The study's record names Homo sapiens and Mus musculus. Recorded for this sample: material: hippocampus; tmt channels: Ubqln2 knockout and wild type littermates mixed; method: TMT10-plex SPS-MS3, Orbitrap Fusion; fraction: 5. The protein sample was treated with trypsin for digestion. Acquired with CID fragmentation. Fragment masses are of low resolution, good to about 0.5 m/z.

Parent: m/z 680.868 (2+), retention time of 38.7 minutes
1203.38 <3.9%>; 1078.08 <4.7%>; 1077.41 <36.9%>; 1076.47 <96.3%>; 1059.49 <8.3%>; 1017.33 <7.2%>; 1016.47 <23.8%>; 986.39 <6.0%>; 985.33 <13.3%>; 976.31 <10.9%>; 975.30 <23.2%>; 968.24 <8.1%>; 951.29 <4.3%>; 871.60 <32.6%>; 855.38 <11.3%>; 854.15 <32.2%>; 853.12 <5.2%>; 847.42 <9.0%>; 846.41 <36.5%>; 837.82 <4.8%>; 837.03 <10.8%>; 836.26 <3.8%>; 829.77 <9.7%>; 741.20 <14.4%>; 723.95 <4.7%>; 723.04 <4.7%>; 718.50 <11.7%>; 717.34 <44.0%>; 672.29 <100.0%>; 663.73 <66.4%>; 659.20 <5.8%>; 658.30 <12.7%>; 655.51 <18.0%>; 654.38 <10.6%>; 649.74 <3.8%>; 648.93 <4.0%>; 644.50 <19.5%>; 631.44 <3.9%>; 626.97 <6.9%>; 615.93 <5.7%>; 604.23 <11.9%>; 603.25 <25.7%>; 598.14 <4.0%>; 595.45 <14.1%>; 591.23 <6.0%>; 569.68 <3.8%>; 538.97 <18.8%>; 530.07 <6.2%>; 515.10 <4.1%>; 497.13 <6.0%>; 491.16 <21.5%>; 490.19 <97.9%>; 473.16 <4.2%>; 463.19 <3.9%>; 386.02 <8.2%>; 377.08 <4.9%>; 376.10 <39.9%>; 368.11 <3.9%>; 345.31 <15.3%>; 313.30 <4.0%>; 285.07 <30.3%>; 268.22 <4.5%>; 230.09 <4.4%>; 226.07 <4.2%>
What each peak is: 285.07: b3, 368.11: b4-H2O, 376.10: y1, 377.08: y1 M+1, 386.02: b4, 473.16: y2-NH3, 490.19: y2, 491.16: y2 M+1, 497.13: b5-H2O, 515.10: b5, 538.97: y7²⁺, 595.45: y8²⁺, 603.25: y3, 604.23: y3 M+1, 717.34: y4, 718.50: y4 M+1, 741.20: b7-NH3, 846.41: y5, 847.42: y5 M+1, 968.24: b9-NH3, 975.30: y6, 976.31: y6 M+1, 985.33: b9, 986.39: b9 M+1, 1059.49: y7-NH3, 1076.47: y7, 1077.41: y7 M+1
Likeliest peptide: NGITEENLNK[TMT6plex] - firm
Molecular formula: C54[13C]4H98N15[15N]O21; Explained intensity: 56%; Backbone bonds with an ion: 8 of 9; Stretches of unproven order: N1-G2